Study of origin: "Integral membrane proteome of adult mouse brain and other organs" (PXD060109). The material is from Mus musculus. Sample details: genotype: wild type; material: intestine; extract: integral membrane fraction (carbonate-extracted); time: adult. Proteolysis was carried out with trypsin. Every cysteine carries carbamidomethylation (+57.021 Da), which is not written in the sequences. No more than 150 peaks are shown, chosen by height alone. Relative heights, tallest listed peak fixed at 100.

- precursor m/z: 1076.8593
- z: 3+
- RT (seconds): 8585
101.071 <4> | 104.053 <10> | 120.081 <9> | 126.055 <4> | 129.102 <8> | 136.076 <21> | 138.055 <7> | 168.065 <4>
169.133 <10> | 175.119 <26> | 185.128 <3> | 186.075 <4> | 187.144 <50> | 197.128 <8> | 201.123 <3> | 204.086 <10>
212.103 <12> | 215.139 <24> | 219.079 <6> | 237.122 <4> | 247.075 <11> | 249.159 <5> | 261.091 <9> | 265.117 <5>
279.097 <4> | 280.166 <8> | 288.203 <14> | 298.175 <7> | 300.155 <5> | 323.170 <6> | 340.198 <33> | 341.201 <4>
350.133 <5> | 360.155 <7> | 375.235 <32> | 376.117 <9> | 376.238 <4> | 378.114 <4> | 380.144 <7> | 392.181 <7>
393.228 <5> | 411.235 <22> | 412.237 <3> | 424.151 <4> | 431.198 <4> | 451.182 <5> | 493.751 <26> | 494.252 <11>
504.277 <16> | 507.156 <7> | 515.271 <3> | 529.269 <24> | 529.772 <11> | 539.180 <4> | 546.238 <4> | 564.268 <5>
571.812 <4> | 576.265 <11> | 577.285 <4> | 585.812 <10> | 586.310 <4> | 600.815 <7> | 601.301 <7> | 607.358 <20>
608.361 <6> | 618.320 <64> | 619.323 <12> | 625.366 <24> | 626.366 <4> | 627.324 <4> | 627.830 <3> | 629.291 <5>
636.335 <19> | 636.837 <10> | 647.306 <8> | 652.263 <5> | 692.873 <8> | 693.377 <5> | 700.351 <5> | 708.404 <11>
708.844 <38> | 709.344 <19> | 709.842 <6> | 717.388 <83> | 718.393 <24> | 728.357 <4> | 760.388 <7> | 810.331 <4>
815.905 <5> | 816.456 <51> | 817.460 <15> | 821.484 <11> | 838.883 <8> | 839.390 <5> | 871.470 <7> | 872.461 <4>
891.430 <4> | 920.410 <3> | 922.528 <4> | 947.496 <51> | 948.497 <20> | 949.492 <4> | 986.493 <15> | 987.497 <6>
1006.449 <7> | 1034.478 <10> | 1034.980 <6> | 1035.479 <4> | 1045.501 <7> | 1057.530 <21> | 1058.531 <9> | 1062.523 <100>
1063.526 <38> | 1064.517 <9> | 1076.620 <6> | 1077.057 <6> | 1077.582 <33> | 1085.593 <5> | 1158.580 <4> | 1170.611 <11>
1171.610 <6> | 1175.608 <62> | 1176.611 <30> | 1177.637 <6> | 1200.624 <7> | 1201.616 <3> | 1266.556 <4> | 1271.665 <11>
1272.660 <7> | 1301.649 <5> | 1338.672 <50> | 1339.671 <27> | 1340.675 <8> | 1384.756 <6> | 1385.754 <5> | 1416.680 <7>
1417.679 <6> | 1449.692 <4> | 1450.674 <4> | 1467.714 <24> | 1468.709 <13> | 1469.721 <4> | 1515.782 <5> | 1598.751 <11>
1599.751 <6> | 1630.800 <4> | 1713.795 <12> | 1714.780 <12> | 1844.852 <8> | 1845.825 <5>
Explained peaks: 175.119 (y1 +R); 288.203 (y2 +L); 375.235 (y3 +S); 504.277 (y4 +E); 618.320 (y5 +N); 717.388 (y6 +V); 816.456 (y7 +V); 947.496 (y8 +M); 1062.523 (y9 +D); 1175.608 (y10 +L); 1338.672 (y11 +Y); 1467.714 (y12 +E); 1598.751 (y13 +M); 215.139 (b2 +TL); 625.366 (b6); 821.484 (b8 +PV); 922.528 (b9 +T); 1085.593 (b10 +Y); 1200.624 (b11 +D); 600.815 (b11^2+); 1271.665 (b12 +A); 636.335 (b12^2+); 1384.756 (b13 +L); 692.873 (b13^2+); 1515.782 (b14 +M); 1630.800 (b15 +D); 815.905 (b15^2+); 1045.501 (y9-NH3); 1158.580 (y10-NH3); 1449.692 (y12-H2O); 1450.674 (y12-NH3); 197.128 (b2-H2O); 607.358 (b6-H2O); 627.324 (b12-H2O^2+); 187.144 (a2); 185.128 (internal AL); 201.123 (internal VT); 212.103 (internal PN); 219.079 (internal MD-CO); 237.122 (internal TY-CO); 247.075 (internal MD); 261.091 (internal ME); 265.117 (internal TY); 279.097 (internal YD); 280.166 (internal PVT-H2O); 298.175 (internal PVT); 300.155 (internal DAL); 340.198 (internal PNK); 350.133 (internal YDA); 376.117 (internal DME); 378.114 (internal MDM); 380.144 (internal TYD); 392.181 (internal YLD); 411.235 (internal PNKA); 424.151 (internal MEY); 431.198 (internal DALM); 451.182 (internal TYDA); 507.156 (internal MDME); 539.180 (internal DMEY); 576.265 (internal PVTYD); 647.306 (internal PVTYDA); 104.053 (immonium M); 136.076 (immonium Y); 341.201 (internal PNK iso1); 376.238 (y3 iso1); 412.237 (internal PNKA iso1); 608.361 (b6-H2O iso1); 619.323 (y5 iso1); 626.366 (b6 iso1); 627.830 (b12-H2O^2+ iso1); 636.837 (b12^2+ iso1); 693.377 (b13^2+ iso1); 718.393 (y6 iso1); 817.460 (y7 iso1); 948.497 (y8 iso1); 1063.526 (y9 iso1); 1176.611 (y10 iso1); 1272.660 (b12 iso1); 1339.671 (y11 iso1); 1340.675 (y11 iso2); 1385.754 (b13 iso1); 1468.709 (y12 iso1); 1469.721 (y12 iso2); 1599.751 (y13 iso1)
Shortlist:
- TLPNKAPVTYDALMDMEYLDMVVNESLR (99%)
Modifications: none
Calculated monoisotopic mass: 3227.5553 Da
Mass error: +0.3 ppm
Intensity explained: 70%
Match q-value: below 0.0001
Observed mass: 3227.556 Da
Order taken from the database: T1-L2, P3-A6, P7-V8